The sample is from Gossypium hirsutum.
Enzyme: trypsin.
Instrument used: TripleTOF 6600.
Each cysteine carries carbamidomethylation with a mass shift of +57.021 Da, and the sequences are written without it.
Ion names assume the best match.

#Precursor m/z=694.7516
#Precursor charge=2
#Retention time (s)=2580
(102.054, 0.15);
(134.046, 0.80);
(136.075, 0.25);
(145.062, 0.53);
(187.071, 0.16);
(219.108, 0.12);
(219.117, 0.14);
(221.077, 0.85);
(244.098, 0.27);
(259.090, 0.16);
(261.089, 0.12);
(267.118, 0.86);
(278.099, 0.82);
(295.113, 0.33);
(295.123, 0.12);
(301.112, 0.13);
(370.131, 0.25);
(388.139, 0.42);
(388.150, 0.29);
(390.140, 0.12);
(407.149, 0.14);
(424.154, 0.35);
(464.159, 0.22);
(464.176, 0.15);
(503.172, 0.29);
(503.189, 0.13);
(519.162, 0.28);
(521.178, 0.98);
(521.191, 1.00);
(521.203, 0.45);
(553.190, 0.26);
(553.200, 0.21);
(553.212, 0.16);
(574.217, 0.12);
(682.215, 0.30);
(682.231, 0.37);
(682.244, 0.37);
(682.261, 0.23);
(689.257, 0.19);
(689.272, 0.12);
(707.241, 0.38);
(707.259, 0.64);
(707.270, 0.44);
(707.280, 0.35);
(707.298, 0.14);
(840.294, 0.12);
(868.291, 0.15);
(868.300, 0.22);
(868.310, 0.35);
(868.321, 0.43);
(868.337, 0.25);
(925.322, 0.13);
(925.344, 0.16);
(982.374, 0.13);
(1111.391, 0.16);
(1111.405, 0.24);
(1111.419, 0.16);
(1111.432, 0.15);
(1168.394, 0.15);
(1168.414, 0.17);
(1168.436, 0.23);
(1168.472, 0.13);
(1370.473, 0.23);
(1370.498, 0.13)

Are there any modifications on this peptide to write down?
Modifications to report: none.

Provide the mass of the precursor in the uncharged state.
Taking the proton mass 1.00728 off the m/z and then multiplying by 2 gives 1387.489 Da.

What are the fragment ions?
134.046,y1
221.077,y2
278.099,y3
407.149,y4
464.159,y5
521.178,y6
707.259,y7
295.113,b2
424.154,b3
553.200,b4
682.244,b5
868.321,b6
925.344,b7
982.374,b8
1111.405,b9
1168.436,b10
503.172,y6-H2O
689.257,y7-H2O
267.118,a2
145.062,internal GS
187.071,internal GE
261.089,internal ME
388.139,internal EEE
574.217,internal EEEW
102.054,imm. E
136.075,imm. Y

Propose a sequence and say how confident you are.
YMEEEWGGEGSD
Probability: 0.99
Other contenders: none

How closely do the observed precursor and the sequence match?
The m/z calculates to 694.7510, so the error is +0.9 ppm.